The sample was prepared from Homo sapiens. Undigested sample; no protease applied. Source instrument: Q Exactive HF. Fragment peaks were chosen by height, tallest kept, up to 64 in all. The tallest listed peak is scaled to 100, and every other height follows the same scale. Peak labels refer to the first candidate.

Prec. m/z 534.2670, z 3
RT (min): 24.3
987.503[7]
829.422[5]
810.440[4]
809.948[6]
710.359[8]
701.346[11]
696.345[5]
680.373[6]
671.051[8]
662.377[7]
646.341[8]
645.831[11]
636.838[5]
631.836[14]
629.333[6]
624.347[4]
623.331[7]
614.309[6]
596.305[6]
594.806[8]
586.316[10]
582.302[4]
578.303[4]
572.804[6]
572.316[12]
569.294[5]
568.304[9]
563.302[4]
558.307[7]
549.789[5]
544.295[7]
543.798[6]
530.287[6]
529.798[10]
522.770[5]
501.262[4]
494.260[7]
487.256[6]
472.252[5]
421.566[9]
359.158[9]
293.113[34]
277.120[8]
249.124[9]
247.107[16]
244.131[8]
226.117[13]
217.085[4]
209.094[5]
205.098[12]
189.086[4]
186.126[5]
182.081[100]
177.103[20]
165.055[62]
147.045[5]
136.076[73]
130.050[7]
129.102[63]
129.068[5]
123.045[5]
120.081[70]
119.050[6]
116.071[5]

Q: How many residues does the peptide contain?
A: Residues: 14.

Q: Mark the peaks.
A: 182.081 y1 +Y, 244.131 b2 +DK, 359.158 b3 +D, 487.256 b4 +K, 586.316 b5 +V, 701.346 b6 +D, 987.503 b9 +KSA, 494.260 b9++, 543.798 b10++ +V, 645.831 b12++ +GF, 710.359 b13++ +E, 293.113 y2-H2O, 226.117 b2-H2O, 568.304 b5-H2O, 569.294 b5-NH3, 563.302 b11-H2O++, 636.838 b12-H2O++, 177.103 internal GF-CO, 205.098 internal GF, 249.124 internal FE-CO, 277.120 internal FE, 120.081 immonium F, 136.076 immonium Y, 544.295 b10++ M+1

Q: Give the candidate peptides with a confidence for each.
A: DKDKVDKSAVGFEY
Estimated probability: 0.98
Other possibilities: nothing close

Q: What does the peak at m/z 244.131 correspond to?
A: m/z 244.131 is b2: the first 2 residues (DK), charge 1+.